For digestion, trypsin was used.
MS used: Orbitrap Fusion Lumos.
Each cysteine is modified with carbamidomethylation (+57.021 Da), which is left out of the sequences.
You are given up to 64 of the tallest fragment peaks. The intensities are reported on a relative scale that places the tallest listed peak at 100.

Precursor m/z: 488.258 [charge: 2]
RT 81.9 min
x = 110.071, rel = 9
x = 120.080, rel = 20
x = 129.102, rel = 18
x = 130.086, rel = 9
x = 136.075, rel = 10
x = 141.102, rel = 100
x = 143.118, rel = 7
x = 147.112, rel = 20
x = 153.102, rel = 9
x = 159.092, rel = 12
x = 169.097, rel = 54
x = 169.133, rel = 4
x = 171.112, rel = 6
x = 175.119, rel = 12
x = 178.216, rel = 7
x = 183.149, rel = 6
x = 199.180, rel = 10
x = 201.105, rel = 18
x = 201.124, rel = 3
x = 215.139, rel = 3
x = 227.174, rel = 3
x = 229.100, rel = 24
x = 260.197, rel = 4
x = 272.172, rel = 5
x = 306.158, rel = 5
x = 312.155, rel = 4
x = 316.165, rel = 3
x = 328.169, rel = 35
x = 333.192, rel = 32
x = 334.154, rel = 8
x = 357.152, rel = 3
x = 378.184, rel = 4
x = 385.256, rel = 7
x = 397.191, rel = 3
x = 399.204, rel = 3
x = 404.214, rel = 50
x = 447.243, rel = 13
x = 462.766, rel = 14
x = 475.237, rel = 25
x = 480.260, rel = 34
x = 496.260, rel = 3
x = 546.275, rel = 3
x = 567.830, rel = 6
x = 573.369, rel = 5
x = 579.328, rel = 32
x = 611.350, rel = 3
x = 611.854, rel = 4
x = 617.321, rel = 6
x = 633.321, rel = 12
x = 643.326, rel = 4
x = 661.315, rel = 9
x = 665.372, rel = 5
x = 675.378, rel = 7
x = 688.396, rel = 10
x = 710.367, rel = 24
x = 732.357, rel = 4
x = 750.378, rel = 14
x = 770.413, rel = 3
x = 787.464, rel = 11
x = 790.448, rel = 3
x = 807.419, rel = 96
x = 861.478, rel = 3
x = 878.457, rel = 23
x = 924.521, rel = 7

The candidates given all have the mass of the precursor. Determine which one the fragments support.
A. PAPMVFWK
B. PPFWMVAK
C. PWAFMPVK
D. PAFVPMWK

A = PAPMVFWK.

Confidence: 99%
Fragment annotation: a_2+ = 141.102; y_6+ = 807.419; b_2+ = 169.097; y_6++ = 404.214; int PMV = 328.169; y_3+ = 480.260; y_2+ = 333.192; y_4+ = 579.328; int PMVF = 475.237; y_5+ = 710.367; int PM = 229.100; y_7+ = 878.457; Imm-F = 120.080; y_1+ = 147.112; y_1-H2O+ = 129.102; int PM-CO = 201.105; Imm-W = 159.092; int PMVFW = 661.315; y_1-NH3+ = 130.086; int FW = 334.154; int FW-CO = 306.158; int MVF = 378.184; b_6+ = 643.326; int APMV = 399.204; b_4+ = 397.191; y_2-NH3+ = 316.165; b_5+ = 496.260